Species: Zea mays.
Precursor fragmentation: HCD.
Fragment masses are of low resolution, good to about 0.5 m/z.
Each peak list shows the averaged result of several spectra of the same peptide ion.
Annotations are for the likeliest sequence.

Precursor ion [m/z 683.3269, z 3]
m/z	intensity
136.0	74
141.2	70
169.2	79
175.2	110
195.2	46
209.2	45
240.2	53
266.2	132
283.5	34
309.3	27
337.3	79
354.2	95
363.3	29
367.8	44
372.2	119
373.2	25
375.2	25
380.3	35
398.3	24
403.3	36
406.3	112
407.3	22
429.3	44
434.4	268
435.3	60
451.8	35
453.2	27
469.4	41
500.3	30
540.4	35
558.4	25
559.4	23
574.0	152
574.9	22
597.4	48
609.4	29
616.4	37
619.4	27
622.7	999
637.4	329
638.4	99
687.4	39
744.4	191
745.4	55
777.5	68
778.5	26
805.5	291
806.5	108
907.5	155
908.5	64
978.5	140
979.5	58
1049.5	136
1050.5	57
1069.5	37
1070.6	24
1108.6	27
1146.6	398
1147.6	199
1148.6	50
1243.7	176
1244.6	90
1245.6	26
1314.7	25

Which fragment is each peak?
y1 (175.2), y3 (453.2), y4 (616.4), y5 (687.4), y6 (744.4), y7 (907.5), y8 (978.5), y9 (1049.5), y10 (1146.6), y10^2 (574.0), y11 (1243.7), y11^2 (622.7), y12 (1314.7), b2 (209.2), b3 (372.2), b4 (469.4), b6 (637.4), b7^2 (367.8), b8 (805.5), b8^2 (403.3), b9^2 (451.8), b10^2 (500.3), b3-18 (354.2), b6-18 (619.4), a6 (609.4), b3 13C (373.2), b6 13C (638.4), y6 13C (745.4), b8 13C (806.5), y7 13C (908.5), y8 13C (979.5), y9 13C (1050.5), y10 13C (1147.6), y11 13C (1244.6)

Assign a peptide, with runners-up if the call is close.
HAYPPAPAPPAAYGAYYDR, probability 0.99